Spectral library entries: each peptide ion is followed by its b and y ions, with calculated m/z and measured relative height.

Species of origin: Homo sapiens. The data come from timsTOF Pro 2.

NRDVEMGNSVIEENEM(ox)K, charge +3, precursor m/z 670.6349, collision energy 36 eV
386.178 32 b3
401.679 82 b7^2
423.191 31 y3
454.705 88 y7^2
485.247 64 b4
502.217 14 b9^2
537.234 36 y4
614.289 45 b5
666.276 83 y5
745.330 45 b6
795.319 94 y6
802.351 100 b7
908.403 60 y7
916.394 58 b8
932.396 39 b16^2
1003.426 29 b9
1007.471 39 y8
1094.503 14 y9
1102.495 34 b10

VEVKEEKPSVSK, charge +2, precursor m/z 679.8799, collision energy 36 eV
229.118 47 b2
328.187 67 b3
333.213 25 y3
517.298 90 y5
585.324 78 b5
645.393 61 y6
714.367 87 b6
774.436 100 y7
842.462 57 b7
903.478 68 y8
1026.547 55 b9
1031.573 48 y9
1125.615 73 b10
1130.642 47 y10

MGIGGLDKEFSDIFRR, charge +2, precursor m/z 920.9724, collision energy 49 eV
359.175 76 b4
591.373 100 y4
644.307 62 b7
772.402 50 b8
793.432 48 y6
940.500 72 y7
1069.542 26 y8
1135.545 8 b11
1197.637 19 y9

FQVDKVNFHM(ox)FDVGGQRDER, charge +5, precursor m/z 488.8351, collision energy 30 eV
304.162 57 y2
375.203 65 b3
409.199 95 y7^2
419.188 66 y3
458.733 52 y8^2
516.247 87 y9^2
589.781 67 y10^2
618.325 52 b5
631.803 100 b10^2
663.299 84 y11^2
812.385 32 b13^2
831.436 36 b7
862.384 42 y14^2
911.918 56 y15^2
916.460 48 y8

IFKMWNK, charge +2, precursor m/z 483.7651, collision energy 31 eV
261.156 30 y2
261.160 20 b2
447.235 27 y3
706.370 85 y5
706.375 100 b5
820.417 18 b6
853.439 43 y6

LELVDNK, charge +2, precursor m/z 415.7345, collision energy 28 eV
243.134 59 b2
261.156 53 y2
356.218 52 b3
376.183 66 y3
475.251 45 y4
588.335 100 y5
717.378 69 y6

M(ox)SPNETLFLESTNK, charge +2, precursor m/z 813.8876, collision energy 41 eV
261.156 94 y2
332.127 77 b3
575.213 99 b5
578.278 100 y5
789.345 72 b7
838.430 57 y7
936.413 32 b8
1052.562 23 y9
1392.701 31 y12